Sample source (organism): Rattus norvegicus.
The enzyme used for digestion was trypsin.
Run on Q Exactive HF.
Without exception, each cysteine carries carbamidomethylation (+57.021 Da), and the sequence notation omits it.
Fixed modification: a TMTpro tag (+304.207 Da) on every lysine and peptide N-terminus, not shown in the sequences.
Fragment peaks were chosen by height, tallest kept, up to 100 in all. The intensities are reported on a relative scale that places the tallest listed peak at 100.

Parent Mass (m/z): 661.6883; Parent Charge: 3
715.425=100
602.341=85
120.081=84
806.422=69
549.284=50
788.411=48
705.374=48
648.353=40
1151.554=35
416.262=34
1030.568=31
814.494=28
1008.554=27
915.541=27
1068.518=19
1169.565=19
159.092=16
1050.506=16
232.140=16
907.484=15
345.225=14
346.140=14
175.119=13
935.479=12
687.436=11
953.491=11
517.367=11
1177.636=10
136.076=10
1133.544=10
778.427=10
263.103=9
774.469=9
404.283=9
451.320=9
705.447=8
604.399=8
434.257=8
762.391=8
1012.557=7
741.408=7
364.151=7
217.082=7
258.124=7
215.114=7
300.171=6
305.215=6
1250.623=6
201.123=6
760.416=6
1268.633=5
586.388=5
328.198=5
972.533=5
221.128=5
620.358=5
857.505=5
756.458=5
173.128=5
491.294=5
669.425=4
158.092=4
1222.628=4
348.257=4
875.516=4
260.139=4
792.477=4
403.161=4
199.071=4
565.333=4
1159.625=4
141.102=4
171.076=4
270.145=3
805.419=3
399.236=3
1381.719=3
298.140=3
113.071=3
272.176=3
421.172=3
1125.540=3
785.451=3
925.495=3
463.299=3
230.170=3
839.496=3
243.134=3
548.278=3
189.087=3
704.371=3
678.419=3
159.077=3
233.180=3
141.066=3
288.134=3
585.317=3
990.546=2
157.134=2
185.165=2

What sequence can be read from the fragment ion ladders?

At charge 3+, a precursor m/z of 661.6883 gives a neutral mass of 1982.043 Da.

y ions in order from the C-terminus, measured from water plus a proton (19.018):
y1 175.119: +156.101 = R
y2 232.140: +57.021 = G
y3 345.225: +113.085 = L/I
y4 416.262: +71.037 = A
y5 602.341: +186.079 = W
y6 715.425: +113.084 = L/I
y7 814.494: +99.069 = V
y8 915.541: +101.047 = T
y9 1030.568: +115.027 = D
y10 1177.636: +147.068 = F
How far from the last y ion to MH+? 805.41 = a gap of unknown composition

b series read N-terminus first; origin at a proton (1.007):
b1 434.257: +433.250 = E with the terminal +304.21
b2 549.284: +115.027 = D
b3 648.353: +99.069 = V
b4 705.374: +57.021 = G
b5 806.422: +101.048 = T
b6 953.491: +147.069 = F
b7 1068.518: +115.027 = D
b8 1169.565: +101.047 = T
b9 1268.633: +99.068 = V
b10 1381.719: +113.086 = L/I

So the match is EDVGTFDTVLWAIGR, and its mass works out to 1982.043 Da. Caveat: nothing in these steps tells L from I.

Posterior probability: 0.99
Peak assignments: 120.081 is imm(F), 141.066 is int(GT-H2O), 158.092 is y(1)-NH3, 159.077 is int(GT), 159.092 is imm(W), 173.128 is int(TV-CO), 175.119 is y(1), 189.087 is int(DT-CO), 199.071 is int(DT-H2O), 201.123 is int(TV), 215.114 is y(2)-NH3, 217.082 is int(DT), 232.140 is y(2), 258.124 is int(WA), 263.103 is int(FD), 272.176 is int(LW-CO), 300.171 is int(LW), 305.215 is cleaved tag, 328.198 is y(3)-NH3, 345.225 is y(3), 346.140 is int(TFD-H2O), 364.151 is int(TFD), 399.236 is y(4)-NH3, 416.262 is y(4), 421.172 is int(GTFD), 434.257 is b(1), 549.284 is b(2), 585.317 is y(5)-NH3, 602.341 is y(5), 620.358 is a(3), 648.353 is b(3), 705.374 is b(4), 715.425 is y(6), 778.427 is a(5), 788.411 is b(5)-H2O, 806.422 is b(5), 814.494 is y(7), 915.541 is y(8), 925.495 is a(6), 935.479 is b(6)-H2O, 953.491 is b(6), 1012.557 is y(9)-H2O, 1030.568 is y(9), 1050.506 is b(7)-H2O, 1068.518 is b(7), 1151.554 is b(8)-H2O, 1159.625 is y(10)-H2O, 1169.565 is b(8), 1177.636 is y(10), 1250.623 is b(9)-H2O, 1268.633 is b(9), 1381.719 is b(10)